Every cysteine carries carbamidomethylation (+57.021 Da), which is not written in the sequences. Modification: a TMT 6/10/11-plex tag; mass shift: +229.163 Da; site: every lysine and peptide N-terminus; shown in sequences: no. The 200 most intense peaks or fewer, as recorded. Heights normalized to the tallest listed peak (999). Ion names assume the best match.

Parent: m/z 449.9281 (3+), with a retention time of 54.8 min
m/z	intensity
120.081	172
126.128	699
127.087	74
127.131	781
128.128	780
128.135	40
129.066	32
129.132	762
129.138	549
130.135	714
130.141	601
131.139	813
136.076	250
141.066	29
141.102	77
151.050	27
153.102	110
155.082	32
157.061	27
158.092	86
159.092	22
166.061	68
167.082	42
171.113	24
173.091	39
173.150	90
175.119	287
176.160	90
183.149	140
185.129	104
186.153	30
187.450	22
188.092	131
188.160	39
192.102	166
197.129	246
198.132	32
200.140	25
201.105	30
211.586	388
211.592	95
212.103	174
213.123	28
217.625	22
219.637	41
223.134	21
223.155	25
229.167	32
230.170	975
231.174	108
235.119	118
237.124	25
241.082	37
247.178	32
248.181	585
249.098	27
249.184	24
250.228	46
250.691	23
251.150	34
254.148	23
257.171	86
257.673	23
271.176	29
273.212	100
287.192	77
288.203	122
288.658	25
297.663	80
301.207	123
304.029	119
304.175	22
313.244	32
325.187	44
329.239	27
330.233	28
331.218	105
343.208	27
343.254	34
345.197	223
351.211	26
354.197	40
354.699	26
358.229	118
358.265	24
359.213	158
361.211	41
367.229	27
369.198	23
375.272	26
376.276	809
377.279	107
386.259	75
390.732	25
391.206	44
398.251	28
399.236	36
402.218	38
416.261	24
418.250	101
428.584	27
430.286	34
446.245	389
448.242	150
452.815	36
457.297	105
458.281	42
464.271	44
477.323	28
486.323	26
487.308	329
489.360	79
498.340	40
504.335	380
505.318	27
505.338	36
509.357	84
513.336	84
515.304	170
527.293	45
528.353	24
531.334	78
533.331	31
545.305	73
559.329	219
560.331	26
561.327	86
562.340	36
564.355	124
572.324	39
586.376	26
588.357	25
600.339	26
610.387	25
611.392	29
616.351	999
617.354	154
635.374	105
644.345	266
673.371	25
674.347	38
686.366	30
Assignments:
m/z 376.276: y1
m/z 504.335: y2
m/z 635.374: y3
m/z 345.197: b1
m/z 446.245: b2
m/z 559.329: b3
m/z 616.351: b4
m/z 358.265: y1-H2O
m/z 486.323: y2-H2O
m/z 487.308: y2-NH3
m/z 418.250: a2
m/z 531.334: a3
m/z 588.357: a4
m/z 230.170: tag ion
m/z 126.128: reporter ion
m/z 127.131: reporter ion
m/z 128.128: reporter ion
m/z 128.135: reporter ion
m/z 129.132: reporter ion
m/z 129.138: reporter ion
m/z 130.135: reporter ion
m/z 130.141: reporter ion
m/z 131.139: reporter ion
m/z 231.174: tag ion M+1
m/z 377.279: y1 M+1
m/z 505.338: y2 M+1
m/z 560.331: b3 M+1
m/z 617.354: b4 M+1
Peptide: DTLGPMQK
Est. probability: 99%
Could also be: none
Formula: C53[13C]8H104N12[15N]2O17S
Calculated mass: 1346.7634 Da
Precursor mass error: -0.7 ppm
Explained intensity: 57%
Cleavages seen: 7 of 7
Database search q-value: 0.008
Taxon: Mus musculus
Precursor neutral mass: 1346.762 Da

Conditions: The biological material was derived from Mus musculus. The sample: material: liver. Cleaved with trypsin. Tandem mass spectra were obtained on Q Exactive HF.